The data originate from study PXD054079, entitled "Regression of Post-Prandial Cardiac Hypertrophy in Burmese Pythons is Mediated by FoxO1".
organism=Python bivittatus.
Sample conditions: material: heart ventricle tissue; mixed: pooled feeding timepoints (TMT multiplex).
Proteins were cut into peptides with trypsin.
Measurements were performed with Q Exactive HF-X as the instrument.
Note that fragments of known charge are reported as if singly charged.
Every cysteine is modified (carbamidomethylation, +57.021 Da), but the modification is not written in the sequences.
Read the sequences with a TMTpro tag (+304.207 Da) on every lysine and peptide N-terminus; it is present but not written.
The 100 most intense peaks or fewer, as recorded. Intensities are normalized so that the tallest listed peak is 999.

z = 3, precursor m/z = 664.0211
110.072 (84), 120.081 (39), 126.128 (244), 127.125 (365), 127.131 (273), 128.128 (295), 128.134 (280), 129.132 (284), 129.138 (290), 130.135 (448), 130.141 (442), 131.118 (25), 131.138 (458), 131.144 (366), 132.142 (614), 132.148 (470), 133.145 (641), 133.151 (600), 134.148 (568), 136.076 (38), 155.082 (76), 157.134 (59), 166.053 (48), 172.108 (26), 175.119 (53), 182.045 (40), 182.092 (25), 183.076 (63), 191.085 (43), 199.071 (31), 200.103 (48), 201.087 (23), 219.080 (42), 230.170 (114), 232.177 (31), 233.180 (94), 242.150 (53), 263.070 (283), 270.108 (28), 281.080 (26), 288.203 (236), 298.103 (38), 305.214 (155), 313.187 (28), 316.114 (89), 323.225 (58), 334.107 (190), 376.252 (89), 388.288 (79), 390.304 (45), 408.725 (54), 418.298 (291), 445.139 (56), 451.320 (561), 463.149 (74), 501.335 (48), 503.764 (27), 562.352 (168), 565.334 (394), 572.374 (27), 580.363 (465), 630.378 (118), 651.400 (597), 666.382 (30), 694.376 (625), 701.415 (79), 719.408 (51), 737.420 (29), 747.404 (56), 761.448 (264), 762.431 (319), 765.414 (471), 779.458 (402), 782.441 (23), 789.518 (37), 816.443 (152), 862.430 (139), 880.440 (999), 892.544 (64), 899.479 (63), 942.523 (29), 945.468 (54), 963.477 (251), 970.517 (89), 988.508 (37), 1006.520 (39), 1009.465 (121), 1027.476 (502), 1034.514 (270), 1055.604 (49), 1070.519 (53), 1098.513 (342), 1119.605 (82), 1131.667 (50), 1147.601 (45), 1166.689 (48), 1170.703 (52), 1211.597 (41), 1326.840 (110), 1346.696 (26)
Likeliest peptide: LM(ox)EADM(ox)AIQAEK
Probability correct: 99%
Formula: C72[13C]14H146N16[15N]4O28S2; Intensity explained: 88%; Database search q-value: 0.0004; Organism: Python bivittatus; Measured neutral mass: 1989.041 Da
Identified fragments: 880.44: b5, 133.15: reporter ion, 694.38: b3, 132.14: reporter ion, 133.15: reporter ion, 651.40: y3, 134.15: reporter ion, 451.32: y1, 1027.48: b6, 765.41: b4, 132.15: reporter ion, 580.36: y2, 131.14: reporter ion, 130.14: reporter ion, 130.14: reporter ion, 779.46: y4, 565.33: b2, 131.14: reporter ion, 127.13: reporter ion, 1098.51: b7, 762.43: y4-NH3, 128.13: reporter ion, 418.30: b1, 129.14: reporter ion, 129.13: reporter ion, 263.07: int DM(ox), 128.13: reporter ion, 127.13: reporter ion, 1034.51: b7-CH4SO, 761.45: y4-H2O, 963.48: b6-CH4SO, 126.13: reporter ion, 334.11: int ADM(ox), 562.35: y2-H2O, 305.21: cleaved tag, 816.44: b5-CH4SO, 862.43: b5-H2O, 1009.47: b6-H2O, 630.38: b3-CH4SO, 316.11: int EAD, 701.42: b4-CH4SO, 463.15: int M(ox)EAD, 892.54: y5, 183.08: int EA-H2O, 747.40: b4-H2O, 1070.52: a7, 242.15: int IQ, 501.34: b2-CH4SO, 200.10: int QA, 1147.60: b8-CH4SO, 390.30: a1, 191.09: int M(ox)A-CO, 219.08: int M(ox)A, 1211.60: b8, 298.10: int EAD-H2O, 666.38: a3, 737.42: a4, 313.19: int AIQ, 172.11: int QA-CO, 1346.70: b10-CH4SO, 201.09: int EA